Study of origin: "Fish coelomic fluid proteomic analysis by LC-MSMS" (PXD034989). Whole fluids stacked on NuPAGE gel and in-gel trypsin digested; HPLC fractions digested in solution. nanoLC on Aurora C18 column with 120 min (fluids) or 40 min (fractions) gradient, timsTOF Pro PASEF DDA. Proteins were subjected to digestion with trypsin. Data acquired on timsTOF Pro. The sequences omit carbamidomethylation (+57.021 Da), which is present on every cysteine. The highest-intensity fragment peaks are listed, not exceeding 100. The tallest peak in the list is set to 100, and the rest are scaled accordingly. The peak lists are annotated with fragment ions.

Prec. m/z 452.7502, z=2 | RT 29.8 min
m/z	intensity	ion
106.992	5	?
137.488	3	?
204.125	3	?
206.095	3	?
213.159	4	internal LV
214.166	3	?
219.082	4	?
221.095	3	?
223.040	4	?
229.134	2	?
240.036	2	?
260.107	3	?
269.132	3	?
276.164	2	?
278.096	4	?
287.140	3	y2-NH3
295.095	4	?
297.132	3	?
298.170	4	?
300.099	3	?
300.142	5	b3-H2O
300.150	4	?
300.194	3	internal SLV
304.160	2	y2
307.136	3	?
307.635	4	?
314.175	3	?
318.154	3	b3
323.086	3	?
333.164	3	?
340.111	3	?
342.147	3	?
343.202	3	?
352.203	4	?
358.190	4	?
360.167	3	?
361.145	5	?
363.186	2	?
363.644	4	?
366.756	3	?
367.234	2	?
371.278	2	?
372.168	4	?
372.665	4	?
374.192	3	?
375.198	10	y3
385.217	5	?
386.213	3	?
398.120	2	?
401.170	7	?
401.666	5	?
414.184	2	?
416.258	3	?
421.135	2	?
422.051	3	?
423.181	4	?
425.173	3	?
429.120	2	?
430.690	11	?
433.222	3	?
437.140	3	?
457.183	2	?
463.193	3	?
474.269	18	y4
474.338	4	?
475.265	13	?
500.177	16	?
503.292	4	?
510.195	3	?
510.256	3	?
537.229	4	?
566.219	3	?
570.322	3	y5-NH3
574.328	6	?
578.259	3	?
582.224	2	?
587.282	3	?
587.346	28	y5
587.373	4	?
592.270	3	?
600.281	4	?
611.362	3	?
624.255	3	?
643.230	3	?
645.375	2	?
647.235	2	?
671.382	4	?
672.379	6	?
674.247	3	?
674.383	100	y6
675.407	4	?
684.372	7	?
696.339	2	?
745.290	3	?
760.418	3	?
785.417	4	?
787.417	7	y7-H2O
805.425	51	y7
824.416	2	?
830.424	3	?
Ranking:
- VMSLVAER, probability 0.99
Mods: none; Calculated monoisotopic mass: 903.4848 Da; Mass error: +1.2 ppm; Share of listed intensity explained: 43%; Bond coverage: 6 of 7; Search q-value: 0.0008; Observed mass: 903.486 Da